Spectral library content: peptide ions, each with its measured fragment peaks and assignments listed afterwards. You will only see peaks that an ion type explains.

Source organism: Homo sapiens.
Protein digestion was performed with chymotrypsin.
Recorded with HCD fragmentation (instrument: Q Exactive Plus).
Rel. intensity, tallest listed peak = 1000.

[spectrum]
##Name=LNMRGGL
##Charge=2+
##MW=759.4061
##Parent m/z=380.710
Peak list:
104.053: 47 <Imm-M>
132.101: 100 <y1>
200.139: 46 <a2>
211.107: 78 <b2-NH3>
228.133: 96 <b2>
385.220: 41 <y4-NH3>
402.190: 28 <int. NMR>
402.246: 78 <y4>
498.247: 23 <b4-NH3>
515.272: 22 <b4>
533.285: 594 <y5>
601.319: 22 <a6>
612.290: 94 <b6-NH3>
629.316: 37 <b6>
630.300: 338 <y6-NH3>
647.328: 1000 <y6>
Match confidence: 99%